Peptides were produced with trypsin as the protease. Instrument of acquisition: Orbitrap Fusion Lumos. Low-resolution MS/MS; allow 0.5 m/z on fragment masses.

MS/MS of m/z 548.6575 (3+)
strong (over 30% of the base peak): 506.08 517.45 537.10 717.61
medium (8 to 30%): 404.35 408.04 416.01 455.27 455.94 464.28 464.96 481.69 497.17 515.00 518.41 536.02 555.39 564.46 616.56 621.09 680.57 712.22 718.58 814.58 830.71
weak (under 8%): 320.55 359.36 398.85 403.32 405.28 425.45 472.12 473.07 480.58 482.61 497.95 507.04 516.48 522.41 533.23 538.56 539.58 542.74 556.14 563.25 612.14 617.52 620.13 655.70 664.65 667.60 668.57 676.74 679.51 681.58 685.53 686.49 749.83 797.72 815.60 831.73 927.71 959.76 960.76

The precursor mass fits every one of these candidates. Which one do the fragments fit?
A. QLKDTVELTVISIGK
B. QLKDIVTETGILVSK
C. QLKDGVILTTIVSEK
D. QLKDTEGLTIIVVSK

QLKDTVELTVISIGK, candidate A. Matched b and y fragment ions: 19 for A, 7 for B, 3 for C and 2 for D.

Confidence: 0.99
Identified fragments:
359.36: y7²⁺
404.35: y4
405.28: y4+i
408.04: b7²⁺
416.01: y8²⁺
464.28: b8²⁺
480.58: y9²⁺
506.08: y14³⁺ or b9-H2O²⁺
515.00: b9²⁺
517.45: y5
518.41: y5+i
564.46: b10²⁺
616.56: y6
617.52: y6+i
621.09: b11²⁺
664.65: b12²⁺
685.53: b6
686.49: b6+i
712.22: b13-H2O²⁺
717.61: y7
718.58: y7+i
814.58: b7
815.60: b7+i
830.71: y8
831.73: y8+i
927.71: b8
959.76: y9
960.76: y9+i